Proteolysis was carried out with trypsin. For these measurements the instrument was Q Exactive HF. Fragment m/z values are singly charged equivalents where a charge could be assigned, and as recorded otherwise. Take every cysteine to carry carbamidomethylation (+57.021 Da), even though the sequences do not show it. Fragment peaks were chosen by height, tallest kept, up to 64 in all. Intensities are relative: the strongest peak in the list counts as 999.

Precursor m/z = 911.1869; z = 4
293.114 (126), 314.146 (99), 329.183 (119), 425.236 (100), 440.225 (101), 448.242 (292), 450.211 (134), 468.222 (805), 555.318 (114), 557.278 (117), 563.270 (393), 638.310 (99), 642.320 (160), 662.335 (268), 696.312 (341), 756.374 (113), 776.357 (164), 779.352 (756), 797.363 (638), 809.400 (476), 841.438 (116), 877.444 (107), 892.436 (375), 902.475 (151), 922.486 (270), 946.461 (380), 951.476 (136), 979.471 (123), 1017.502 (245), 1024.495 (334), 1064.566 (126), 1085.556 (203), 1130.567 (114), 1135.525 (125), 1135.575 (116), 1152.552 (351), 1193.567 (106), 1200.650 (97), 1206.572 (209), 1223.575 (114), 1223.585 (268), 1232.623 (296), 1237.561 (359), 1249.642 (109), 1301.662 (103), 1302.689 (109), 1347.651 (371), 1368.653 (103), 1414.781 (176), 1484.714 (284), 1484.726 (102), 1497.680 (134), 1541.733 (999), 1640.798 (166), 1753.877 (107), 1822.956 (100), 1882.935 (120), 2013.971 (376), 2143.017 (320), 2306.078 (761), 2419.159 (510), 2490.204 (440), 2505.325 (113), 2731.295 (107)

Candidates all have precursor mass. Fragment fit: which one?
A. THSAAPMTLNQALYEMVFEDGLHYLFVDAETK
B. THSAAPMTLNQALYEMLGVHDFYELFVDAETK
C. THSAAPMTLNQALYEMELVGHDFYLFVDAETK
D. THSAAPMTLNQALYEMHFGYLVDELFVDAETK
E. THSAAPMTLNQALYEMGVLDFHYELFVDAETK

C.

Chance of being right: 0.99
Ions assigned: 293.114: int YE, 314.146: int NQA, 329.183: int TLN, 440.225: a5, 448.242: y4, 450.211: b5-H2O, 468.222: b5, 557.278: int PMTLN, 563.270: y5, 662.335: y6, 696.312: b7, 779.352: b8-H2O, 797.363: b8, 809.400: y7, 877.444: y15++, 892.436: b9-H2O, 922.486: y8, 1024.495: b10, 1085.556: y9, 1135.525: b11-NH3, 1152.552: b11, 1206.572: b12-NH3, 1223.585: b12, 1232.623: y10, 1347.651: y11, 1484.714: y12, 1541.733: y13, 1640.798: y14, 1753.877: y15, 1882.935: y16, 2013.971: y17, 2143.017: y18, 2306.078: y19, 2419.159: y20, 2490.204: y21